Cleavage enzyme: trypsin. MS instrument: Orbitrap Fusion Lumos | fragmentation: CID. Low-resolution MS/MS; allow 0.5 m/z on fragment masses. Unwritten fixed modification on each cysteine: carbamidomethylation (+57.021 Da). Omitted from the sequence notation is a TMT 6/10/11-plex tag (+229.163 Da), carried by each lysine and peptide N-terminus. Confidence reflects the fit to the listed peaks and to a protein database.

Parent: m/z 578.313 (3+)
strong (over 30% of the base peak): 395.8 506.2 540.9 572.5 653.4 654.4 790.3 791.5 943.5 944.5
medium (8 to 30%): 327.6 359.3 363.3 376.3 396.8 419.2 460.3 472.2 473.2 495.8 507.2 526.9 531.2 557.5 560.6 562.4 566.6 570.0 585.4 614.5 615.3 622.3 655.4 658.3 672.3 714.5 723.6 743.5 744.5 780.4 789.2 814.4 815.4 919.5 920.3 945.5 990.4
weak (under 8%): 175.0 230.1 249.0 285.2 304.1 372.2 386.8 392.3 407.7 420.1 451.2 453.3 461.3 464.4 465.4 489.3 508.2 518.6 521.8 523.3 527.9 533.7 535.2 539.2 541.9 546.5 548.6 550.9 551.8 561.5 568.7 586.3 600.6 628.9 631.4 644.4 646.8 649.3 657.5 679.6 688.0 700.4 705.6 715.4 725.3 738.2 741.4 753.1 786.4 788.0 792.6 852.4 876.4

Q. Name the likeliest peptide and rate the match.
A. EIISAAEHFSMIR
How sure: high
Other candidates: EILSAAEHFSMIR (very low)
The sequence fits with Ile and with Leu.

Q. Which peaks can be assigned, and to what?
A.
ion	m/z
b1	359.3
y6++	395.8
b6++	407.7
y3	419.2
y7++	460.3
b7++ or b2	472.2
y8++	495.8
y4	506.2
y4 isotope	507.2
y9++	531.2
b8++	540.9
p-H2O+++	572.5
b3	585.4
b9++	614.5
y11-H2O++	622.3
y11++	631.4
y5	653.4
y5 isotope	654.4
b4	672.3
y12++	688.0
b11-H2O++	714.5
b11++	723.6
b5	743.5
b5 isotope	744.5
b12++	780.4
y6	790.3
b6	814.4
b6 isotope	815.4
y7	919.5
b7	943.5
b7 isotope	944.5
y8	990.4

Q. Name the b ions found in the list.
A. b1, b3, b4, b5, b6, b7, b8, b9, b11 and b12.

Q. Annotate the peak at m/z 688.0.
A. m/z 688.0 = y12++; the last 12 residues (IISAAEHFSMIR), charge 2+.

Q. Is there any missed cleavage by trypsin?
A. Missed cleavages: none.

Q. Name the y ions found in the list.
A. y3, y4, y5, y6, y7, y8, y9, y11 and y12.